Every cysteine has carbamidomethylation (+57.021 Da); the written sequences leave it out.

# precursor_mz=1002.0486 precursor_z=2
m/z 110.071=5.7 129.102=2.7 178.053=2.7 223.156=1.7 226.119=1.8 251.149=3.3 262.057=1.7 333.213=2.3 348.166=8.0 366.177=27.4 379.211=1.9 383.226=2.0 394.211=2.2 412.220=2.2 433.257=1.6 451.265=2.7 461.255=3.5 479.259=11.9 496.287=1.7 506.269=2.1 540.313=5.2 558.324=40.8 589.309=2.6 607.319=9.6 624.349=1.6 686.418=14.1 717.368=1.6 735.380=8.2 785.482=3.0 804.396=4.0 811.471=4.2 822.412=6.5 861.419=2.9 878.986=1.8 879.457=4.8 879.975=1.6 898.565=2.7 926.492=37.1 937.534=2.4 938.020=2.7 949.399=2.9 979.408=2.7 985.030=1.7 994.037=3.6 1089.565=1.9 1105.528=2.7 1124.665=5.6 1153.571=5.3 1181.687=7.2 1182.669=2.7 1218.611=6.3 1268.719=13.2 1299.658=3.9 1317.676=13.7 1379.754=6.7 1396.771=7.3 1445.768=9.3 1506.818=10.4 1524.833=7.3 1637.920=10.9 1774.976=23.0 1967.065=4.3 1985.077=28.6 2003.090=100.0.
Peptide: EVHLQQSGPELVKPGASVK
Assignment confidence: 99%
Formula: C88H147N25O28; Calculated mass: 2002.0847 Da; Mass error: -1.0 ppm; Explained intensity: 78%; Cleavages seen: 14 of 18; From protein: Anti-H5N1 hemagglutinin monoclonal anitbody H5M9 heavy chain (U5LP42); Observed mass: 2002.083 Da
Peak identities: [(110.071, "immonium H"), (129.102, "y1-H2O+"), (223.156, "internal HL-CO"), (226.119, "internal PGA"), (251.149, "internal HL"), (333.213, "y3+"), (348.166, "b3-H2O+"), (366.177, "b3+"), (379.211, "internal HLQ"), (412.220, "internal PGASV"), (451.265, "a4+"), (461.255, "b4-H2O+"), (479.259, "b4+"), (540.313, "y6-H2O+"), (558.324, "y6+"), (589.309, "b5-H2O+"), (607.319, "b5+"), (686.418, "y7+"), (717.368, "b6-H2O+"), (735.380, "b6+"), (785.482, "y8+"), (804.396, "b7-H2O+"), (822.412, "b7+"), (861.419, "b8-H2O+"), (878.986, "y17-H2O++"), (879.457, "b17++"), (898.565, "y9+"), (937.534, "y18++"), (1105.528, "b10+"), (1124.665, "y11+"), (1181.687, "y12+"), (1218.611, "b11+"), (1268.719, "y13+"), (1299.658, "b12-H2O+"), (1317.676, "b12+"), (1379.754, "y14-NH3+"), (1396.771, "y14+"), (1445.768, "b13+"), (1506.818, "y15-H2O+"), (1524.833, "y15+"), (1637.920, "y16+"), (1774.976, "y17+"), (2003.090, "precursor+")]

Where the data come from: Organism of origin: Mus musculus. Sample conditions: material: testis; genotype: wild type; treatment: anti-DNALI1 immunoprecipitation; extract: anti-DNALI1 immunoprecipitate; method: Orbitrap Fusion HCD DDA. The enzyme used for digestion was trypsin. Fragment m/z values are singly charged equivalents where a charge could be assigned, and as recorded otherwise.